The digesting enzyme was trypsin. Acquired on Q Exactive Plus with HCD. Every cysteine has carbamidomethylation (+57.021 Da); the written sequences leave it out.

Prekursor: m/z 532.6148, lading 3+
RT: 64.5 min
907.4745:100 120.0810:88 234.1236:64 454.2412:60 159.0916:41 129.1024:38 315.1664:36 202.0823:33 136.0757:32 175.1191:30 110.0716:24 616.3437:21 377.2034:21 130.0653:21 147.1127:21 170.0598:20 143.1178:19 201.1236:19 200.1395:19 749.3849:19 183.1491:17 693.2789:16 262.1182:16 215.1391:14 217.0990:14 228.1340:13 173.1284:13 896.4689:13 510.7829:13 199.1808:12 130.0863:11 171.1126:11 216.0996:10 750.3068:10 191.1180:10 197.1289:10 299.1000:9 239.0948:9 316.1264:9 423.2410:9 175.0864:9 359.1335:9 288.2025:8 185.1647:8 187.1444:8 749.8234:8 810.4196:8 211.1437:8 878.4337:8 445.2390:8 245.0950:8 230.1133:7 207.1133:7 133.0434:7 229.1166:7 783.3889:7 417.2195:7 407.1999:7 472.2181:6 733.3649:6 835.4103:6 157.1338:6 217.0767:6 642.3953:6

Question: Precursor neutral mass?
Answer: The calculation (m/z − 1.00728) × 3 returns 1594.823 Da.

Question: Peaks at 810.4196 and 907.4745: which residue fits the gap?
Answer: Gap: 97.0549 | Match: proline (P) | Residue mass: 97.0528

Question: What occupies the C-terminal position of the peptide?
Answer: Arginine, R.

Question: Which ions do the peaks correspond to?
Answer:
m/z 175.1191: y1 +R
m/z 616.3437: y6
m/z 377.2034: y7++ +H
m/z 810.4196: y8 +G
m/z 907.4745: y9 +P
m/z 454.2412: y9++
m/z 510.7829: y10++ +I
m/z 262.1182: b2 +NF
m/z 445.2390: y9-H2O++
m/z 245.0950: b2-NH3
m/z 234.1236: a2
m/z 183.1491: internal IP-CO
m/z 200.1395: internal NL-CO
m/z 201.1236: internal ID-CO
m/z 202.0823: internal SN
m/z 211.1437: internal IP
m/z 228.1340: internal NL
m/z 229.1166: internal ID
m/z 315.1664: internal SNL
m/z 110.0716: H immonium
m/z 120.0810: F immonium

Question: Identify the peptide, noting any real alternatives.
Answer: NFSNLIPGHGGVIDR
Chance of being right: 99%

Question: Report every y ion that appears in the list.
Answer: y1, y6, y7, y8, y9 and y10.

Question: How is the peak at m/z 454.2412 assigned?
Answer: Ion: y9++. m/z: 454.2412. Corresponds to the last 9 residues (PGHGGVIDR), charge 2+.

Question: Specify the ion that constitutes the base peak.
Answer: The ion observed at m/z 907.4745 is y9. It represents the last 9 residues (PGHGGVIDR), charge 1+.

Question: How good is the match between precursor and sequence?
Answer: m/z (calc) = 532.6145; error = +0.6 ppm.